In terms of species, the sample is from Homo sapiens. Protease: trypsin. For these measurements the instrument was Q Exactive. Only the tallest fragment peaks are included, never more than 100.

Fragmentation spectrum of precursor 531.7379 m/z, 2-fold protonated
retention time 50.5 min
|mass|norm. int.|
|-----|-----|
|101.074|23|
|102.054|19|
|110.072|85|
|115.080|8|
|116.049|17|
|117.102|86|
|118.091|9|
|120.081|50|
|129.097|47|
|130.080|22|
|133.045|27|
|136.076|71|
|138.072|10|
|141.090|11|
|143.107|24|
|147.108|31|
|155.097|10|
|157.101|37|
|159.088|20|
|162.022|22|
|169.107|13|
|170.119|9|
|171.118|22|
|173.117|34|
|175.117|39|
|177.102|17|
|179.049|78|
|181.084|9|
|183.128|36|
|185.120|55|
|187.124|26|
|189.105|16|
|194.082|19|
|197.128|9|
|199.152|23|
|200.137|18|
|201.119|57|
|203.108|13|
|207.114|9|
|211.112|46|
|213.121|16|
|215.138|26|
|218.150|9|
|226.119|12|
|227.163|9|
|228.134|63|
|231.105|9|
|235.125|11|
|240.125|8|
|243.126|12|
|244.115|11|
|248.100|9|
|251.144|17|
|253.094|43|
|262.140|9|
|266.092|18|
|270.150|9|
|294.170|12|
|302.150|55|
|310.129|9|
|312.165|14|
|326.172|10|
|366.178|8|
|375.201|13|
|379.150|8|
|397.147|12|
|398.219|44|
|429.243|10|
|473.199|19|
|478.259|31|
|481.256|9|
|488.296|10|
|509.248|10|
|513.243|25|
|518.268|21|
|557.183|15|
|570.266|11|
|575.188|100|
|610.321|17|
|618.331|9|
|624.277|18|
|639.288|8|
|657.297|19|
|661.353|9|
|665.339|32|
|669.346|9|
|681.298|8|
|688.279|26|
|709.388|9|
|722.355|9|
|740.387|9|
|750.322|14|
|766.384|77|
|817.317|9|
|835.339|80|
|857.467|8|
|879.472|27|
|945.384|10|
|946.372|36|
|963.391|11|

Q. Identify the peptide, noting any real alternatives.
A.
  VQFLHDGSC[Carbamidomethyl] 0.99

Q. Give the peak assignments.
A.
179.049,y(1)
575.188,y(5)
688.279,y(6)
835.339,y(7)
963.391,y(8)
228.134,b(2)
375.201,b(3)
488.296,b(4)
740.387,b(6)
557.183,y(5)-H2O
817.317,y(7)-H2O
945.384,y(8)-H2O
946.372,y(8)-NH3
473.199,y(8)-H2O++
211.112,b(2)-NH3
722.355,b(6)-H2O
200.137,a(2)
366.178,internal LHD
397.147,internal HDGS
398.219,internal FLH
513.243,internal FLHD
110.072,immonium H
120.081,immonium F

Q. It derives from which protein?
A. Serine protease inhibitor Kazal-type 7 (SPINK7, P58062), residues 77 to 85.

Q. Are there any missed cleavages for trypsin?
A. No missed sites.